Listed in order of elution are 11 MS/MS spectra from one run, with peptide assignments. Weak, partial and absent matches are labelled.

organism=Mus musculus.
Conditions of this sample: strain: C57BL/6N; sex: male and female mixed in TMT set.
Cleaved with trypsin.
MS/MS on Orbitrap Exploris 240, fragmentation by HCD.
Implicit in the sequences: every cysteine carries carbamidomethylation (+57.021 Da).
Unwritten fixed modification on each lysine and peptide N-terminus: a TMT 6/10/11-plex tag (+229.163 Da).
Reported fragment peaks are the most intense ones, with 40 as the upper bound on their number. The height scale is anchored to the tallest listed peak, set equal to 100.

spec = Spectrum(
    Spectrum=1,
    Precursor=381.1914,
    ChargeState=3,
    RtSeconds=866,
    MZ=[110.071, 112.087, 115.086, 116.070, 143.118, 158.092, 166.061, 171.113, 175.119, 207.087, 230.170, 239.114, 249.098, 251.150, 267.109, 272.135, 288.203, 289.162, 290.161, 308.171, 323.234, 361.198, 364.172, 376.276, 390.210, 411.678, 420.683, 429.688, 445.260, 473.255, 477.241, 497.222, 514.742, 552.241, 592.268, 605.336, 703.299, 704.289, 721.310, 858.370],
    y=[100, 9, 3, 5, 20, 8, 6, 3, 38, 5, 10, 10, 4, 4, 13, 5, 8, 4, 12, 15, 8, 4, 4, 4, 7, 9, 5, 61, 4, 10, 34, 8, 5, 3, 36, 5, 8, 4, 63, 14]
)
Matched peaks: none made
Proposed peptides: no confident match

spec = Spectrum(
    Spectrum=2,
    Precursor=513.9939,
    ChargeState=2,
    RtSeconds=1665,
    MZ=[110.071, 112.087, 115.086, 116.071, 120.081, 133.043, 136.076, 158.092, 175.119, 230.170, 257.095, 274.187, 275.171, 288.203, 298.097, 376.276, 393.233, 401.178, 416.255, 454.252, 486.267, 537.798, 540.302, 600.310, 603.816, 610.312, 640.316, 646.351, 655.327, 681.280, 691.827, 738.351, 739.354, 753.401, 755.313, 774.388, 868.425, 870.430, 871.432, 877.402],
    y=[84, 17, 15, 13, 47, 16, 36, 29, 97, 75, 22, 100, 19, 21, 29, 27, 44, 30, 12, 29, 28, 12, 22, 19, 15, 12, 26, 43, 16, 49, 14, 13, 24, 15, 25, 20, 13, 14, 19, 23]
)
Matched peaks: none made
Proposed peptides: unidentified

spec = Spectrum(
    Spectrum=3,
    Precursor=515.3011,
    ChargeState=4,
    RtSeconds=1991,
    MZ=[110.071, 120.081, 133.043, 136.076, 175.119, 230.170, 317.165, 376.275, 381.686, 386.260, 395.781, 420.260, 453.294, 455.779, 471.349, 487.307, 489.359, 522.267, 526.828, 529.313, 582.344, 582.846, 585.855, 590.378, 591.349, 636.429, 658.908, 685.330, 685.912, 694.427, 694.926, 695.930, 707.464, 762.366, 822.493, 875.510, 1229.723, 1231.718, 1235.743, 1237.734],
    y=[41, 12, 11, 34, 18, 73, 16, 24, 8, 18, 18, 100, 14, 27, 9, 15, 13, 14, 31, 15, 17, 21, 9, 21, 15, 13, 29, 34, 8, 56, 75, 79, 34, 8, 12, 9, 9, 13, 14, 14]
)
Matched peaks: none made
Proposed peptides: no confident match

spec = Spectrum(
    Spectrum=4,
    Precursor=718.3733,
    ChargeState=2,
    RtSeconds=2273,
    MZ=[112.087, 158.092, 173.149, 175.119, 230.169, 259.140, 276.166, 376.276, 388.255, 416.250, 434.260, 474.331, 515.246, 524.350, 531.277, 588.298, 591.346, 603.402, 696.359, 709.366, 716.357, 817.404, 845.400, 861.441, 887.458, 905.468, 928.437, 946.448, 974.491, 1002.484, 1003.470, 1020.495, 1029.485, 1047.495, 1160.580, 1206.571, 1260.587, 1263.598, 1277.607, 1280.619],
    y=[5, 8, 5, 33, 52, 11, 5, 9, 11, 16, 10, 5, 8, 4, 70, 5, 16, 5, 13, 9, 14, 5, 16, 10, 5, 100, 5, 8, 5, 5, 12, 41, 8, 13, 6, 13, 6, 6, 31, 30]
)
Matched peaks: none made
Proposed peptides: unassigned

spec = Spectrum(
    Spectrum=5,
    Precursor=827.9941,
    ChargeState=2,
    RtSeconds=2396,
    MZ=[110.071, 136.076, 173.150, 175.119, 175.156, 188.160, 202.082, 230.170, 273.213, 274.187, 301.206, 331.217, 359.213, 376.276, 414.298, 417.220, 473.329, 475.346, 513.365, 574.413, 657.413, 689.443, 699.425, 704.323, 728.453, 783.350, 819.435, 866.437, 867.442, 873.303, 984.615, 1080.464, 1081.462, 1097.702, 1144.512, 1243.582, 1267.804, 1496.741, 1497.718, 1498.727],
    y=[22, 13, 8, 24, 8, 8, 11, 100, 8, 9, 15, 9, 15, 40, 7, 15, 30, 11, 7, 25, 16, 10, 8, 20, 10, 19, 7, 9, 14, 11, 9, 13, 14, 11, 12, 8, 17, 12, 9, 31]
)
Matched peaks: none made
Proposed peptides: no reliable match

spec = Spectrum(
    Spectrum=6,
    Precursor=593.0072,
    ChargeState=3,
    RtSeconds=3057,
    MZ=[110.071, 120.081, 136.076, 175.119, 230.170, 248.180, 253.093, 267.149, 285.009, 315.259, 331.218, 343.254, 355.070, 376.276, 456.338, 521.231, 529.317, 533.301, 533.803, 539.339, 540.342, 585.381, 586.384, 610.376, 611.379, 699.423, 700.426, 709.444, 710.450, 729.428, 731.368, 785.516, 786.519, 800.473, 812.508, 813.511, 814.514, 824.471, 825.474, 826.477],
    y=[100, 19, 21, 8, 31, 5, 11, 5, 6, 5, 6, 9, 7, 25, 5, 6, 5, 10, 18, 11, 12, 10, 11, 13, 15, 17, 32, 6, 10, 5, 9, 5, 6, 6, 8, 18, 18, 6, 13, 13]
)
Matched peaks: none made
Proposed peptides: not identified
Several fragments fit a peptide of similar m/z: IIENLHDVAYK, charge 3, m/z 591.68; its peaks: y1 at 376.28 | b2 at 456.34 | y2 at 539.34 | b3 at 585.38 | y3 at 610.38 | b4 at 699.42 | y4 at 709.44 | b5 at 812.51 | y5 at 824.47

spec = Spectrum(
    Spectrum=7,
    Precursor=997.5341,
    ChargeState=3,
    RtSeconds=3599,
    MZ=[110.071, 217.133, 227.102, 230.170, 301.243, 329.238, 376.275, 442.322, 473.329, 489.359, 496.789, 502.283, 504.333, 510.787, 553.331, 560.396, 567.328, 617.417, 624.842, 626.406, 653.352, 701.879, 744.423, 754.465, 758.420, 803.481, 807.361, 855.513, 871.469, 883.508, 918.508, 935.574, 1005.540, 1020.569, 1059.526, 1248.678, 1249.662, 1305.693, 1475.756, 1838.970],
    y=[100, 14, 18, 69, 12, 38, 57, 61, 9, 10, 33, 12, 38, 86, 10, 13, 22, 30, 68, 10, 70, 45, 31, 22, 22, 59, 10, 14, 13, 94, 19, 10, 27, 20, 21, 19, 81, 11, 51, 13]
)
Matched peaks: none made
Proposed peptides: not identified

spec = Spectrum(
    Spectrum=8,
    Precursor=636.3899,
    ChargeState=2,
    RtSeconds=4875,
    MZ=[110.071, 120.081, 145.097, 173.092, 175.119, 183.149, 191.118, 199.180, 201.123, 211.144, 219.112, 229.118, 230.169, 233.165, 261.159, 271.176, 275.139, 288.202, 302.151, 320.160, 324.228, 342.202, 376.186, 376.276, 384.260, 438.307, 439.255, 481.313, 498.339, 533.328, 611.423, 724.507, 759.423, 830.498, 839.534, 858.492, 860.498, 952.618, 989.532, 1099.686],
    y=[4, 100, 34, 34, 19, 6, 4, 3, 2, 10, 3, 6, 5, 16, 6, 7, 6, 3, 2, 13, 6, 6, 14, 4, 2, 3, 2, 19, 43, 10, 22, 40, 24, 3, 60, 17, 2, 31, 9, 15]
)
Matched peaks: none made
Proposed peptides: unassigned

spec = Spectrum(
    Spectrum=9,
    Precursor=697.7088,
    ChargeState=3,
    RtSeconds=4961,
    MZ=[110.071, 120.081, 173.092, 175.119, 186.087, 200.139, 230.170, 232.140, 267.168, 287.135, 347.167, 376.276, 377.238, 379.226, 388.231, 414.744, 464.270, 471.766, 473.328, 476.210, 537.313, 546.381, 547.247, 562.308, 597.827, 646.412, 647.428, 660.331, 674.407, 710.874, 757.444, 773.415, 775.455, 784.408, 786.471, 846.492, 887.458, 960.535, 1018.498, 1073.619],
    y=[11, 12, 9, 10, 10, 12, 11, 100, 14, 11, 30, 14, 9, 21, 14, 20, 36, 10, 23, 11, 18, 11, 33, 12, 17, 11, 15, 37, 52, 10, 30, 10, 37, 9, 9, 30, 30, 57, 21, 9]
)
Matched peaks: immonium F at 120.08 | internal TA at 173.09 | y1 at 175.12 | internal AN at 186.09 | whole tag at 230.17 | y2 at 232.14 | internal TAN at 287.14 | b1 at 377.24 | b2 at 464.27 | a4 at 646.41 | b4 at 674.41 | b5-H2O at 757.44 | b5 at 775.46 | b6 at 846.49 | b7 at 960.54 | b8 at 1073.62
Proposed peptides:
  FSPLTANLMNLLAENGR selected as M+1 (confidence 90%)

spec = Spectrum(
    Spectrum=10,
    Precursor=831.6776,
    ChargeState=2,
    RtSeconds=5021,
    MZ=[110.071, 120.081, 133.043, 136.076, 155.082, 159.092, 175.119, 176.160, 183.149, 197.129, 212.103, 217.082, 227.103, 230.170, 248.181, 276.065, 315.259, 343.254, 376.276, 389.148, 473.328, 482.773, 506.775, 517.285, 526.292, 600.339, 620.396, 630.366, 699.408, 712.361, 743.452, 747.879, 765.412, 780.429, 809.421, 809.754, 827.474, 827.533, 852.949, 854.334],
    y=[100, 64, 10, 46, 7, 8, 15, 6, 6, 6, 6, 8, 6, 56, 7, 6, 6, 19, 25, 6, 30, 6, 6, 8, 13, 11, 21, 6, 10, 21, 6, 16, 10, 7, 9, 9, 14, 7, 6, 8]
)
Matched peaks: none made
Proposed peptides: no reliable match

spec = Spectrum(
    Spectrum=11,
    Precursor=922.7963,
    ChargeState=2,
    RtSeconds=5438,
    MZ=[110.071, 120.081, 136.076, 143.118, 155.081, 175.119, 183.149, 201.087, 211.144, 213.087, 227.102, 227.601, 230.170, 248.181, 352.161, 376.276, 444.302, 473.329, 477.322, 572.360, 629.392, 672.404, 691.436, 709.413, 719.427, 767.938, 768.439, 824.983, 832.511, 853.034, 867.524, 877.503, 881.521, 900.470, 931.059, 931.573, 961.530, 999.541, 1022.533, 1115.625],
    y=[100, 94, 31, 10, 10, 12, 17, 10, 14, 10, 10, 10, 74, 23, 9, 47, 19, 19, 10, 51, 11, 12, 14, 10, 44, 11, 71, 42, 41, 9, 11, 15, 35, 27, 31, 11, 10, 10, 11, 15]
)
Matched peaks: none made
Proposed peptides: no confident match